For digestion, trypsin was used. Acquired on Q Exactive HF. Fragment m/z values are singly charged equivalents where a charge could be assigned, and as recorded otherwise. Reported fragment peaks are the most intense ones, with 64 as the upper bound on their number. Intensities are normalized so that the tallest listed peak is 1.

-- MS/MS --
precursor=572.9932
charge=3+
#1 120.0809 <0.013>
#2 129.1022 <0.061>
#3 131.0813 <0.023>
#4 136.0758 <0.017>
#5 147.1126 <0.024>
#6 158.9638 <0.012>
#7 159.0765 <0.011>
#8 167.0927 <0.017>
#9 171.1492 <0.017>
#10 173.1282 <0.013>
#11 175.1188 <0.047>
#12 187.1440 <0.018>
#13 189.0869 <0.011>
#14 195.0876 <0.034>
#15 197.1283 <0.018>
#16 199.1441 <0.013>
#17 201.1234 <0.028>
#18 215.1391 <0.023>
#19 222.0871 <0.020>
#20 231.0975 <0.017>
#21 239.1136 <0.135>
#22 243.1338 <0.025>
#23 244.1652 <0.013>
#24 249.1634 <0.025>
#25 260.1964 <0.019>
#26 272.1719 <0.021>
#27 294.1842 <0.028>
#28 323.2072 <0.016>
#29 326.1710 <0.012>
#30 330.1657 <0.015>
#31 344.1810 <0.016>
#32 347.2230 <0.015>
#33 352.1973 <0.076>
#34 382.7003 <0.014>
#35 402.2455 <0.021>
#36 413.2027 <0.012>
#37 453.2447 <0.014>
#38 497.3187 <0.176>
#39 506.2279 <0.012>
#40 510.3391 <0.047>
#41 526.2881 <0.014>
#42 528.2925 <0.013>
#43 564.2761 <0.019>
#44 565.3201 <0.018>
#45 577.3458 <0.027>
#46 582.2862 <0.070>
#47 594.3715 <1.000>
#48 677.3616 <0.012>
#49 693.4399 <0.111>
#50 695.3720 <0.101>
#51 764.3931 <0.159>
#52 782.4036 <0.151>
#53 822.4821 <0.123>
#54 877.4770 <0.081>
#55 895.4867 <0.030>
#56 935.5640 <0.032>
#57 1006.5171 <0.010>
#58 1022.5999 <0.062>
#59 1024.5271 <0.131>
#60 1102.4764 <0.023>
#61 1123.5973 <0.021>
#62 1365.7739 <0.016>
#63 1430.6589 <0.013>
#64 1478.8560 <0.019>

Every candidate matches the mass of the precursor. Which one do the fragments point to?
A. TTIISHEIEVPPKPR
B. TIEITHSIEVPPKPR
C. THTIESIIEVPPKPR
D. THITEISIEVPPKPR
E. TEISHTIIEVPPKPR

D = THITEISIEVPPKPR. Looking at matched b and y ions, we get 13 for A, 17 for B, 17 for C, 21 for D and 15 for E.

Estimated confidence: 0.99
Fragment assignments: IS-CO internal 173.1282, y_1 175.1188, IT-CO internal 187.1440, VP internal 197.1283, IS internal 201.1234, IT internal 215.1391, TE internal 231.0975, b_2 239.1136, EI internal 243.1338, y_4++ 249.1634, y_2 272.1719, PPK internal 323.2072, EVP internal 326.1710, EIS internal 330.1657, ITE internal 344.1810, y_6++ 347.2230, b_3 352.1973, b_7-H2O++ 382.7003, b_4 453.2447, y_4 497.3187, b_5-H2O 564.2761, y_5-NH3 577.3458, b_5 582.2862, y_5 594.3715, b_6-H2O 677.3616, y_6 693.4399, b_6 695.3720, b_7-H2O 764.3931, b_7 782.4036, y_7 822.4821, b_8-H2O 877.4770, b_8 895.4867, y_8 935.5640, b_9-H2O 1006.5171, y_9 1022.5999, b_9 1024.5271, b_10 1123.5973, y_12 1365.7739, y_13 1478.8560